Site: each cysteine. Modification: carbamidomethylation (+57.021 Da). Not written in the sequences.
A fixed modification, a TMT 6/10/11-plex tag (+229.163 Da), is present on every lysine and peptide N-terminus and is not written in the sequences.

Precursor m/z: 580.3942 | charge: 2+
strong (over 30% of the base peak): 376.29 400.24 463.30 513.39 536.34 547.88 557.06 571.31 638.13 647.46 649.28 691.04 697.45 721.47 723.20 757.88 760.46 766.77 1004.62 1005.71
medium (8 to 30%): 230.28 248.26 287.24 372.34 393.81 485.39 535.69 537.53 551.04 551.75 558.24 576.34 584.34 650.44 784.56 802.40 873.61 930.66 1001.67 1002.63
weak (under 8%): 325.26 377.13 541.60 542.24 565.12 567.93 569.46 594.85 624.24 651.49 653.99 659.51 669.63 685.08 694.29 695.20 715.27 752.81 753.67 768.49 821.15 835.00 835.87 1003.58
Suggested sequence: GLLALSK
Assignment confidence: high
Chemical formula: C48[13C]8H100N10[15N]2O13; Calculated monoisotopic mass: 1158.7742 Da; Share of listed intensity explained: 30%; Cleavages seen: 6 of 6; Organism: Paratrimastix pyriformis; Neutral mass: 1158.774 Da; Stretches of unproven order: none
Peak assignments: [(376.29, "y1"), (463.30, "y2"), (576.34, "y3"), (647.46, "y4"), (760.46, "y5"), (873.61, "y6"), (287.24, "b1"), (400.24, "b2"), (513.39, "b3"), (584.34, "b4"), (697.45, "b5"), (784.56, "b6"), (372.34, "a2"), (485.39, "a3"), (571.31, "p-H2O++"), (377.13, "y1 iso1")]

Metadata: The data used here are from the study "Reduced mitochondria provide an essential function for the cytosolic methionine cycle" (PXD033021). The sample was sourced from Paratrimastix pyriformis. The sample: material: cells; tmt channels: differential centrifugation subcellular fractions (LOPIT). Digest: trypsin. Mass spectrometer Orbitrap Fusion, fragmentation CID. Low-resolution MS/MS; allow 0.5 m/z on fragment masses.